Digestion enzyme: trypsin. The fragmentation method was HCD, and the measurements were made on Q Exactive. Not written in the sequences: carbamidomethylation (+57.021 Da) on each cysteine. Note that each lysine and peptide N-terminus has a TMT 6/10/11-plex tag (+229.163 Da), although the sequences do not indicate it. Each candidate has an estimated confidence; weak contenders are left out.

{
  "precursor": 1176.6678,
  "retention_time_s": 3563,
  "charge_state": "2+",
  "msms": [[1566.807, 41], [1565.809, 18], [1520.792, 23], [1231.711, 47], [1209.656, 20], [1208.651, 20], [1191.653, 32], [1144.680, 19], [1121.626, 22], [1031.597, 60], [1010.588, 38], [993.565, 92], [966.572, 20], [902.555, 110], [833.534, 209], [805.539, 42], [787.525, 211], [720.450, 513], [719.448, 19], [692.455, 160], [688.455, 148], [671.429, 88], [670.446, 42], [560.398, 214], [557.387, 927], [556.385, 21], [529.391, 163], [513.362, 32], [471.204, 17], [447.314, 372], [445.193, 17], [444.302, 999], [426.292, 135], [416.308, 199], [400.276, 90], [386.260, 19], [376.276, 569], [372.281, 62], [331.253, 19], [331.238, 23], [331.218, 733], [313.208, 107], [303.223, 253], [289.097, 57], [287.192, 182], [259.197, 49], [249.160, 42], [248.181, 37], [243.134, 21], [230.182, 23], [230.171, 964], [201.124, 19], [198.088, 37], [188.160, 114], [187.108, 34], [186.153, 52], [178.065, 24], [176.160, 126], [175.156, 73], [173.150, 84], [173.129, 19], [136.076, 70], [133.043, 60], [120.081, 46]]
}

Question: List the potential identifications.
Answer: TLLYLCQSLEDVQLAK
Confidence: 99%
Also possible: -

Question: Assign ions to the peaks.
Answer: 133.04 imm C(cam); 136.08 imm Y; 173.13 internal SL-CO; 201.12 internal SL; 230.17 whole tag; 243.13 internal LE; 289.10 internal CQ; 303.22 a1; 331.22 b1; 376.28 y1; 416.31 a2; 426.29 b2-H2O; 444.30 b2; 445.19 internal SLED; 447.31 y2; 529.39 a3; 557.39 b3; 560.40 y3; 670.45 y4-H2O; 671.43 y4-NH3; 688.46 y4; 692.46 a4; 720.45 b4; 787.53 y5; 805.54 a5; 833.53 b5; 902.56 y6; 993.57 b6; 1031.60 y7; 1121.63 b7; 1144.68 y8; 1208.65 b8; 1209.66 b8 isotope; 1231.71 y9; 1565.81 b11

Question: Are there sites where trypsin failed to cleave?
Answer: None were missed.